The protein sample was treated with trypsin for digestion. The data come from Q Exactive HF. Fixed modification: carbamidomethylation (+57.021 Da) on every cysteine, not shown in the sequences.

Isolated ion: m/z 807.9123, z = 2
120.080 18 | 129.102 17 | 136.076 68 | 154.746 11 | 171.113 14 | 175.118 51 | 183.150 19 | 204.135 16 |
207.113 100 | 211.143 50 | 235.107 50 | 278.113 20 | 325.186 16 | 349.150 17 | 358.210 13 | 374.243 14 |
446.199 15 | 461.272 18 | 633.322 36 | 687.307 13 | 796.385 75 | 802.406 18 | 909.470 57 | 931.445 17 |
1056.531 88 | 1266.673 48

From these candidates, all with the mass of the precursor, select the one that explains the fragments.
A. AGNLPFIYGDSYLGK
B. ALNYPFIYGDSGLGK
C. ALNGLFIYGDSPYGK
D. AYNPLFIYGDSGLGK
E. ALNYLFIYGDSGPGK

Option D: AYNPLFIYGDSGLGK.

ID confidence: high
Marked peaks: [(204.14, "y2+"), (374.24, "y4+"), (461.27, "y5+"), (633.32, "y7+"), (796.39, "y8+"), (909.47, "y9+"), (1056.53, "y10+"), (1266.67, "y12+"), (235.11, "b2+"), (349.15, "b3+"), (446.20, "b4+"), (129.10, "y1-H2O+"), (802.41, "b7-NH3+"), (207.11, "a2+"), (171.11, "int. GL"), (183.15, "int. PL-CO"), (211.14, "int. PL"), (278.11, "int. YN"), (325.19, "int. NPL"), (358.21, "int. PLF"), (120.08, "imm. F"), (136.08, "imm. Y")]